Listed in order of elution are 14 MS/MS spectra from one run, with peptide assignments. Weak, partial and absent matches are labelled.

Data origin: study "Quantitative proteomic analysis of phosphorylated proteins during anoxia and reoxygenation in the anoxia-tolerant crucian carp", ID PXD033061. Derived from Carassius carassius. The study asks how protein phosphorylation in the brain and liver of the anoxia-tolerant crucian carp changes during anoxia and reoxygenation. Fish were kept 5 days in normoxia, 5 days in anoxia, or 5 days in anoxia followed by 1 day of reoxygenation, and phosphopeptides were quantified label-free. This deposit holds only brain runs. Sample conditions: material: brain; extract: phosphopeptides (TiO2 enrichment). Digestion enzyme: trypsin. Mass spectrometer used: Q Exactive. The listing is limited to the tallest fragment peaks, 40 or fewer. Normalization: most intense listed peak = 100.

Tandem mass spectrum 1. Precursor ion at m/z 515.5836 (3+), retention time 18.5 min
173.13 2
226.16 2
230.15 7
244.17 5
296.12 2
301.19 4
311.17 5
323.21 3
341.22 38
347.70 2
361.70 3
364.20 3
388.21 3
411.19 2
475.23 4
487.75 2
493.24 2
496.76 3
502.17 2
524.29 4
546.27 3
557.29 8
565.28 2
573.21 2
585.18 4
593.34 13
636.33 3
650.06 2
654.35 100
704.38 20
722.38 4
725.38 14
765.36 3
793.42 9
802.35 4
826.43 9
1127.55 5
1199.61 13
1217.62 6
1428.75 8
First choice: TKAPGS(ph)PTAPSEPPK
Est. probability: 99%
Chemical formula: C64H106N17O25P
Monoisotopic mass: 1543.7283 Da
Precursor error: +0.4 ppm
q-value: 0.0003
Order taken from the database: T1-K2, P4-P7, S11-E12, P14-K15
Assigned peaks:
173.13 2 none
226.16 2 y2-H2O
230.15 7 b2
244.17 5 y2
296.12 2 none
301.19 4 b3
311.17 5 b7-H3PO4++
323.21 3 y3-H2O
341.22 38 y3
347.70 2 none
361.70 3 b8-H3PO4++
364.20 3 none
388.21 3 none
411.19 2 internal-PSEP
475.23 4 none
487.75 2 none
493.24 2 none
496.76 3 y10-H3PO4++
502.17 2 none
524.29 4 b6-H3PO4
546.27 3 none
557.29 8 y5
565.28 2 none
573.21 2 none
585.18 4 none
593.34 13 none
636.33 3 y6-H2O
650.06 2 none
654.35 100 y6
704.38 20 none
722.38 4 b8-H3PO4
725.38 14 y7
765.36 3 none
793.42 9 b9-H3PO4
802.35 4 b8-H2O
826.43 9 y8
1127.55 5 none
1199.61 13 none
1217.62 6 y13-H3PO4
1428.75 8 none

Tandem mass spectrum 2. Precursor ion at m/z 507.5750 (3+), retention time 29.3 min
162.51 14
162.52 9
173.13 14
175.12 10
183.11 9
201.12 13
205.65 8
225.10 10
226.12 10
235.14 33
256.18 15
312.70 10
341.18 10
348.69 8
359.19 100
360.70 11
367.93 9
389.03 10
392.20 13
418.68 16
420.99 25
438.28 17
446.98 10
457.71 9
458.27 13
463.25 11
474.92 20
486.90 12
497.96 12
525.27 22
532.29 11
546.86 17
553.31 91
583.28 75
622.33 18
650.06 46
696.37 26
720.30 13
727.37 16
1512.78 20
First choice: RVS(ph)LDSSLSHPDK
Est. probability: 98%
Chemical formula: C60H102N19O25P
Monoisotopic mass: 1519.7032 Da
Precursor error: -0.0 ppm
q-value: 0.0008
Order taken from the database: R1-V2, S3-S6, S9-H10, P11-K13
Assigned peaks:
162.51 14 none
162.52 9 none
173.13 14 internal-SL-CO
175.12 10 none
183.11 9 internal-SL-H2O
201.12 13 internal-SL
205.65 8 none
225.10 10 internal-SH
226.12 10 none
235.14 33 none
256.18 15 b2
312.70 10 none
341.18 10 y3-H2O
348.69 8 y6++
359.19 100 y3
360.70 11 none
367.93 9 none
389.03 10 none
392.20 13 y7++
418.68 16 none
420.99 25 none
438.28 17 b4-H3PO4
446.98 10 none
457.71 9 none
458.27 13 none
463.25 11 none
474.92 20 precursor-H3PO4+++
486.90 12 none
497.96 12 none
525.27 22 none
532.29 11 none
546.86 17 none
553.31 91 b5-H3PO4
583.28 75 y5
622.33 18 none
650.06 46 none
696.37 26 y6
720.30 13 b6-H2O
727.37 16 b7-H3PO4
1512.78 20 none

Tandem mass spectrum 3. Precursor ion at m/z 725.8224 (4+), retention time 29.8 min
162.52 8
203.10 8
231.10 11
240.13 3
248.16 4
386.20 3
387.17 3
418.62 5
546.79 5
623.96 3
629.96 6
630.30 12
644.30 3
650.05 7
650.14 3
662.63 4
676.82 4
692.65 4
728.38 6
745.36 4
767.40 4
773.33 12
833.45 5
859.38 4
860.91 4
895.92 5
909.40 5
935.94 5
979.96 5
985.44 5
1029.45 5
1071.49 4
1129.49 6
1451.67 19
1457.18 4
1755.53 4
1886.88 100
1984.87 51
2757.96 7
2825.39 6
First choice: TEAGDGIEAAPATEGDATKS(ph)DGEAAKETK
Est. probability: 45%
Other candidates: TEAGDGIEAAPATEGDAT(ph)KSDGEAAKETK (confidence 40%); TEAGDGIEAAPAT(ph)EGDATKSDGEAAKETK (confidence 5%)
The site of the modification is ambiguous.
Assigned peaks for the first candidate:
162.52 8 none
203.10 8 a2
231.10 11 b2
240.13 3 none
248.16 4 y2
386.20 3 none
387.17 3 none
418.62 5 none
546.79 5 none
623.96 3 none
629.96 6 none
630.30 12 none
644.30 3 b7
650.05 7 none
650.14 3 none
662.63 4 y19+++
676.82 4 none
692.65 4 none
728.38 6 none
745.36 4 y15-H3PO4++
767.40 4 none
773.33 12 b8
833.45 5 y8
859.38 4 none
860.91 4 none
895.92 5 y18-H3PO4++
909.40 5 y17++
935.94 5 none
979.96 5 y20-H3PO4++
985.44 5 b21-H3PO4++
1029.45 5 none
1071.49 4 none
1129.49 6 none
1451.67 19 none
1457.18 4 none
1755.53 4 none
1886.88 100 none
1984.87 51 none
2757.96 7 none
2825.39 6 none

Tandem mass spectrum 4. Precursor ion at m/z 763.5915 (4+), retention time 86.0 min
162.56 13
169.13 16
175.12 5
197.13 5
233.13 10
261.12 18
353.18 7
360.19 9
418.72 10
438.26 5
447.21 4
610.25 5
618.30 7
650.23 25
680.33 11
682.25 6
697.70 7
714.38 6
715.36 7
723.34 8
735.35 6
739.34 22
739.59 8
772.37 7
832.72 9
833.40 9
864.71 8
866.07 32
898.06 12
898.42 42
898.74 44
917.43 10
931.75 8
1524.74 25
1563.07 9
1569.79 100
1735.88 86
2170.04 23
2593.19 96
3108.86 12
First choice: YPVTYC(cam)PRT(ph)PS(ph)PLPTVC(cam)QRPSMQR
Est. probability: 70%
Other candidates: YPVT(ph)YC(cam)PRTPS(ph)PLPTVC(cam)QRPSMQR (confidence 10%); YPVTY(ph)C(cam)PRTPS(ph)PLPTVC(cam)QRPSMQR (confidence 5%)
The site of the modification is ambiguous.
Assigned peaks for the first candidate:
162.56 13 none
169.13 16 none
175.12 5 y1
197.13 5 none
233.13 10 a2
261.12 18 b2
353.18 7 none
360.19 9 b3
418.72 10 none
438.26 5 none
447.21 4 none
610.25 5 none
618.30 7 y5
650.23 25 none
680.33 11 y11++
682.25 6 none
697.70 7 none
714.38 6 none
715.36 7 none
723.34 8 none
735.35 6 none
739.34 22 none
739.59 8 none
772.37 7 none
832.72 9 none
833.40 9 none
864.71 8 none
866.07 32 none
898.06 12 y21+++
898.42 42 none
898.74 44 none
917.43 10 y15++
931.75 8 none
1524.74 25 none
1563.07 9 none
1569.79 100 y13
1735.88 86 y15-H3PO4
2170.04 23 y18-H3PO4
2593.19 96 none
3108.86 12 none

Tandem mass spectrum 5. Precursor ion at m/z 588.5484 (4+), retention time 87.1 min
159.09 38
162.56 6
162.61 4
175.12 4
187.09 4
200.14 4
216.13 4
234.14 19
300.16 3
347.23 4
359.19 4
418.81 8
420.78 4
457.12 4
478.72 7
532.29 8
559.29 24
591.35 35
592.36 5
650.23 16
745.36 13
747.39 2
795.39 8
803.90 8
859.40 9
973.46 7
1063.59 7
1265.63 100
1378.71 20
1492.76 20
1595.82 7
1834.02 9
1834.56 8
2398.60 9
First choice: KLGEMWNNLSDSEKQPFLSK
Est. probability: 90%
Chemical formula: C104H163N27O33S
Monoisotopic mass: 2350.1627 Da
Precursor error: +0.7 ppm
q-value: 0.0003
Order taken from the database: K1-M5, S10-D11, S12-Q15, P16-F17, S19-K20
Assigned peaks:
159.09 38 imm W
162.56 6 none
162.61 4 none
175.12 4 none
187.09 4 none
200.14 4 none
216.13 4 y2-H2O
234.14 19 y2
300.16 3 internal-LGE
347.23 4 y3
359.19 4 none
418.81 8 none
420.78 4 none
457.12 4 none
478.72 7 b8-NH3++
532.29 8 y9++
559.29 24 b5
591.35 35 y5
592.36 5 none
650.23 16 none
745.36 13 b6
747.39 2 none
795.39 8 y14-NH3++
803.90 8 y14++
859.40 9 b7
973.46 7 b8
1063.59 7 y9
1265.63 100 y11
1378.71 20 y12
1492.76 20 y13
1595.82 7 none
1834.02 9 none
1834.56 8 none
2398.60 9 none

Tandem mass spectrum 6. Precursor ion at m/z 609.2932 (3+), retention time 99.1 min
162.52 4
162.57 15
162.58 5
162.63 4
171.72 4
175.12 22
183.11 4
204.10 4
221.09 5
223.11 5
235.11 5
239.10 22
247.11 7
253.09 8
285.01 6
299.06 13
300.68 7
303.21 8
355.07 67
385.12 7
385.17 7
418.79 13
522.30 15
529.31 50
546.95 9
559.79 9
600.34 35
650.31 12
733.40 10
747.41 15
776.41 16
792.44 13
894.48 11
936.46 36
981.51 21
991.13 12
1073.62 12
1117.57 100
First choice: KM(ox)S(ph)AAFISFFAPEKR
Est. probability: 95%
Chemical formula: C81H125N20O24PS
Monoisotopic mass: 1824.8634 Da
Precursor error: -3.1 ppm
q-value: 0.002
Order taken from the database: K1-I7, P12-E13
Assigned peaks:
162.52 4 none
162.57 15 none
162.58 5 none
162.63 4 none
171.72 4 none
175.12 22 y1
183.11 4 none
204.10 4 none
221.09 5 none
223.11 5 none
235.11 5 none
239.10 22 none
247.11 7 none
253.09 8 none
285.01 6 none
299.06 13 none
300.68 7 y5++
303.21 8 y2
355.07 67 none
385.12 7 none
385.17 7 none
418.79 13 none
522.30 15 none
529.31 50 y4
546.95 9 none
559.79 9 none
600.34 35 y5
650.31 12 none
733.40 10 none
747.41 15 y6
776.41 16 none
792.44 13 none
894.48 11 y7
936.46 36 none
981.51 21 y8
991.13 12 none
1073.62 12 none
1117.57 100 none

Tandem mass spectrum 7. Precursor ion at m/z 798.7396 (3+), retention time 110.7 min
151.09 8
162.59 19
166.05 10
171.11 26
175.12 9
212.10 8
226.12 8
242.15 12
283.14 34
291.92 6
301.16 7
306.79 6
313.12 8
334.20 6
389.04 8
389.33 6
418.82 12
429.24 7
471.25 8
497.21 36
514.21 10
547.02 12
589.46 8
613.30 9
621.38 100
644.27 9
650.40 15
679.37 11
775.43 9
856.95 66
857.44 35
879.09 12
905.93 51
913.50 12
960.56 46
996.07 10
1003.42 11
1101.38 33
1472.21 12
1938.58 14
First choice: AVAASALPQC(cam)QLGS(ph)PEIPHLVR
Est. probability: 90%
Chemical formula: C101H169N30O33PS
Monoisotopic mass: 2393.1927 Da
Precursor error: +1.8 ppm
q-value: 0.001
Order taken from the database: A1-V2, A4-L7, P8-S14, P15-I17, P18-V21
Assigned peaks:
151.09 8 none
162.59 19 none
166.05 10 none
171.11 26 b2
175.12 9 y1
212.10 8 none
226.12 8 internal-PQ
242.15 12 b3
283.14 34 none
291.92 6 none
301.16 7 none
306.79 6 none
313.12 8 none
334.20 6 none
389.04 8 none
389.33 6 none
418.82 12 none
429.24 7 none
471.25 8 none
497.21 36 none
514.21 10 internal-PQC(cam)Q
547.02 12 none
589.46 8 none
613.30 9 none
621.38 100 y5
644.27 9 none
650.40 15 none
679.37 11 none
775.43 9 none
856.95 66 y15-H3PO4++
857.44 35 none
879.09 12 none
905.93 51 y15++
913.50 12 y16-H3PO4++
960.56 46 y8
996.07 10 none
1003.42 11 none
1101.38 33 none
1472.21 12 none
1938.58 14 none

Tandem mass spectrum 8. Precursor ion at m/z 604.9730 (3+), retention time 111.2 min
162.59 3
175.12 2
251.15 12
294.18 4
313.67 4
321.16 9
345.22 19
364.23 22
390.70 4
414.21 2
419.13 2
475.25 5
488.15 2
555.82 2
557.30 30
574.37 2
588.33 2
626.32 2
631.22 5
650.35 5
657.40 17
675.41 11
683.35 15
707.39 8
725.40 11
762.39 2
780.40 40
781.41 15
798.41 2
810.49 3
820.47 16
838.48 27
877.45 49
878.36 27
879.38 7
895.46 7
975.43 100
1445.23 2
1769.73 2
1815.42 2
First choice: IHLPLTYPPGS(ph)PDLGR
Est. probability: 99%
Chemical formula: C80H126N21O25P
Monoisotopic mass: 1811.8971 Da
Precursor error: +0.0 ppm
Order taken from the database: I1-H2, P4-L5, P8-S11, P12-D13, L14-G15
Assigned peaks:
162.59 3 none
175.12 2 y1
251.15 12 b2
294.18 4 none
313.67 4 y6-H3PO4++
321.16 9 none
345.22 19 y3
364.23 22 b3
390.70 4 y8-H3PO4++
414.21 2 none
419.13 2 internal-PPGS(ph)
475.25 5 internal-PLTY
488.15 2 none
555.82 2 none
557.30 30 y5
574.37 2 b5
588.33 2 none
626.32 2 y6-H3PO4
631.22 5 internal-PPGS(ph)PD
650.35 5 none
657.40 17 b6-H2O
675.41 11 b6
683.35 15 y7-H3PO4
707.39 8 none
725.40 11 none
762.39 2 none
780.40 40 y8-H3PO4
781.41 15 none
798.41 2 none
810.49 3 a7
820.47 16 b7-H2O
838.48 27 b7
877.45 49 y9-H3PO4
878.36 27 none
879.38 7 none
895.46 7 none
975.43 100 y9
1445.23 2 none
1769.73 2 none
1815.42 2 none

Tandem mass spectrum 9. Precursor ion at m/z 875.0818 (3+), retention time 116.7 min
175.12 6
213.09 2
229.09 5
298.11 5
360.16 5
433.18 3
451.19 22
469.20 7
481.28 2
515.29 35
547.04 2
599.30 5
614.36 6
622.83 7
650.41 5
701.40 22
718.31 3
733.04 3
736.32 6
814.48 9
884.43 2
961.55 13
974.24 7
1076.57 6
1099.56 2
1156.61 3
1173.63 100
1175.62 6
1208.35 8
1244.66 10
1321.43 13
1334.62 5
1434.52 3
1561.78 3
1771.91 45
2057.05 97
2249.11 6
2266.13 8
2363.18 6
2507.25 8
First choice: SGPS(ph)SAPSTPLSTEAPDFLSVPKDR
Est. probability: 40%
Other candidates: SGPSS(ph)APSTPLSTEAPDFLSVPKDR (confidence 30%); S(ph)GPSSAPSTPLSTEAPDFLSVPKDR (confidence 25%)
The site of the modification is ambiguous.
Assigned peaks for the first candidate:
175.12 6 y1
213.09 2 internal-PD
229.09 5 none
298.11 5 none
360.16 5 internal-PDF
433.18 3 none
451.19 22 none
469.20 7 b6-H3PO4
481.28 2 y8++
515.29 35 y4
547.04 2 none
599.30 5 internal-PLSTEA
614.36 6 y5
622.83 7 y11++
650.41 5 none
701.40 22 y6
718.31 3 none
733.04 3 none
736.32 6 none
814.48 9 y7
884.43 2 none
961.55 13 y8
974.24 7 none
1076.57 6 y9
1099.56 2 y21-NH3++
1156.61 3 y10-NH3
1173.63 100 y10
1175.62 6 none
1208.35 8 none
1244.66 10 y11
1321.43 13 none
1334.62 5 none
1434.52 3 none
1561.78 3 y14
1771.91 45 y16
2057.05 97 y19
2249.11 6 none
2266.13 8 none
2363.18 6 none
2507.25 8 none

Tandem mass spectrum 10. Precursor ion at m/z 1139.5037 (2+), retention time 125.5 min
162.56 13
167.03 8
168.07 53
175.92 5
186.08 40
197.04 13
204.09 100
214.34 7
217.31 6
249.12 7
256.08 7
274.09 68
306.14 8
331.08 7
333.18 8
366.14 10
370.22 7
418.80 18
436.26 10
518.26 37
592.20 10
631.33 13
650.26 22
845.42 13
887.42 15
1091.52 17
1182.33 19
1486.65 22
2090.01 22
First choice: SAFTPATLSGSS(ph)PS(ph)PVLGQGEK
Est. probability: 30%
Other candidates: SAFTPATLS(ph)GSSPS(ph)PVLGQGEK (confidence 20%); SAFTPAT(ph)LSGSSPS(ph)PVLGQGEK (confidence 20%); SAFTPATLSGS(ph)SPS(ph)PVLGQGEK (confidence 5%)
The site of the modification is ambiguous.
Assigned peaks for the first candidate:
162.56 13 none
167.03 8 none
168.07 53 none
175.92 5 none
186.08 40 none
197.04 13 none
204.09 100 none
214.34 7 none
217.31 6 none
249.12 7 none
256.08 7 none
274.09 68 none
306.14 8 b3
331.08 7 none
333.18 8 y3
366.14 10 none
370.22 7 none
418.80 18 none
436.26 10 none
518.26 37 y5
592.20 10 none
631.33 13 y6
650.26 22 none
845.42 13 none
887.42 15 y18-H3PO4++
1091.52 17 y10
1182.33 19 none
1486.65 22 none
2090.01 22 none

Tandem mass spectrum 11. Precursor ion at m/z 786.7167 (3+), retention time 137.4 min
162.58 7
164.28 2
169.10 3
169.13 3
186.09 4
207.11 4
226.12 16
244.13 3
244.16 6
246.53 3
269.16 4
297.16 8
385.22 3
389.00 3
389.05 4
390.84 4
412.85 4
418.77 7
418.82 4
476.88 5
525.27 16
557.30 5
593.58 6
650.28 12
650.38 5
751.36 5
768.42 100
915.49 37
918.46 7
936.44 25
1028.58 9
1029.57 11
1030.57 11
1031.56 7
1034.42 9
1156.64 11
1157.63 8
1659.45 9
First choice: ELAGS(ph)PVDGQPAGALFPQGLEPK
Est. probability: 90%
Chemical formula: C102H161N26O36P
Monoisotopic mass: 2357.1304 Da
Precursor error: -0.9 ppm
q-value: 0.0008
Order taken from the database: E1-Q10, P11-A12, G13-A14, P17-E21, P22-K23
Assigned peaks:
162.58 7 none
164.28 2 none
169.10 3 internal-PA
169.13 3 none
186.09 4 internal-GQ
207.11 4 none
226.12 16 internal-QP
244.13 3 none
244.16 6 y2
246.53 3 none
269.16 4 none
297.16 8 internal-QPA
385.22 3 none
389.00 3 none
389.05 4 none
390.84 4 none
412.85 4 none
418.77 7 none
418.82 4 none
476.88 5 none
525.27 16 internal-PQGLE
557.30 5 none
593.58 6 none
650.28 12 none
650.38 5 none
751.36 5 b8-H3PO4
768.42 100 y7
915.49 37 y8
918.46 7 none
936.44 25 b10-H3PO4
1028.58 9 y9
1029.57 11 none
1030.57 11 none
1031.56 7 none
1034.42 9 b10
1156.64 11 y11
1157.63 8 none
1659.45 9 none

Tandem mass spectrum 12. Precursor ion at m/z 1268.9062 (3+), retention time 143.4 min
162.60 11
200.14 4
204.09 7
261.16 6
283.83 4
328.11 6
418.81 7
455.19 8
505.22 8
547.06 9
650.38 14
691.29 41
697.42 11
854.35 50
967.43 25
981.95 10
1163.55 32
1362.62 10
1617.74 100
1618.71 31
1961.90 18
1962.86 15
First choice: NIKEVLSC(cam)FSDS(ph)PPSTPTFPEGGNPVLYGEEDNK
Est. probability: 50%
Other candidates: NIKEVLSC(cam)FS(ph)DSPPSTPTFPEGGNPVLYGEEDNK (confidence 10%); NIKEVLS(ph)C(cam)FSDSPPSTPTFPEGGNPVLYGEEDNK (confidence 10%); NIKEVLSC(cam)FSDSPPST(ph)PTFPEGGNPVLYGEEDNK (confidence 10%)
The site of the modification is ambiguous.
Assigned peaks for the first candidate:
162.60 11 none
200.14 4 a2
204.09 7 none
261.16 6 y2
283.83 4 none
328.11 6 none
418.81 7 none
455.19 8 internal-PEGGN
505.22 8 y4
547.06 9 none
650.38 14 none
691.29 41 y6
697.42 11 b6
854.35 50 y7
967.43 25 y8
981.95 10 y18++
1163.55 32 y10
1362.62 10 b12-H3PO4
1617.74 100 y15
1618.71 31 none
1961.90 18 none
1962.86 15 none

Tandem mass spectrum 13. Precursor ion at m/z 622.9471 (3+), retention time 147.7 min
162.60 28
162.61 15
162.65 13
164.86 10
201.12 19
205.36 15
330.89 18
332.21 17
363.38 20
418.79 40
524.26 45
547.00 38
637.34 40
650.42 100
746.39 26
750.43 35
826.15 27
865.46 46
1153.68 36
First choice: SKSC(cam)C(cam)S(ph)LVDLLYWR
Est. probability: 35%
Other candidates: S(ph)KSC(cam)C(cam)SLVDLLYWR (confidence 30%); SKS(ph)C(cam)C(cam)SLVDLLYWR (confidence 25%)
The site of the modification is ambiguous.
Assigned peaks for the first candidate:
162.60 28 none
162.61 15 none
162.65 13 none
164.86 10 none
201.12 19 none
205.36 15 none
330.89 18 none
332.21 17 none
363.38 20 none
418.79 40 none
524.26 45 y3
547.00 38 none
637.34 40 y4
650.42 100 none
746.39 26 none
750.43 35 y5
826.15 27 none
865.46 46 y6
1153.68 36 none

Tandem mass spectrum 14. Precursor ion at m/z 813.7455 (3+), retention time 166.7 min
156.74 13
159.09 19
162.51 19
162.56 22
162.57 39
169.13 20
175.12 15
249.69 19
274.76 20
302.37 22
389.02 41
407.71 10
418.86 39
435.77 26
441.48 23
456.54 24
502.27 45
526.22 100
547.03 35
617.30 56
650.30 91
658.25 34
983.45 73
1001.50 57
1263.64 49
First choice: (pyro)-QALDDMLNVLKDVSTPVDVNNR
Est. probability: 90%
Chemical formula: C103H171N29O37S
Monoisotopic mass: 2438.2111 Da
Precursor error: +1.4 ppm
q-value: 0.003
Order taken from the database: Q1-D5, M6-V9, L10-V13, S14-V17, V19-N21
Assigned peaks:
156.74 13 none
159.09 19 none
162.51 19 none
162.56 22 none
162.57 39 none
169.13 20 none
175.12 15 y1
249.69 19 none
274.76 20 none
302.37 22 none
389.02 41 none
407.71 10 none
418.86 39 none
435.77 26 none
441.48 23 none
456.54 24 none
502.27 45 y4
526.22 100 b5
547.03 35 none
617.30 56 y5
650.30 91 none
658.25 34 none
983.45 73 b9
1001.50 57 y9
1263.64 49 none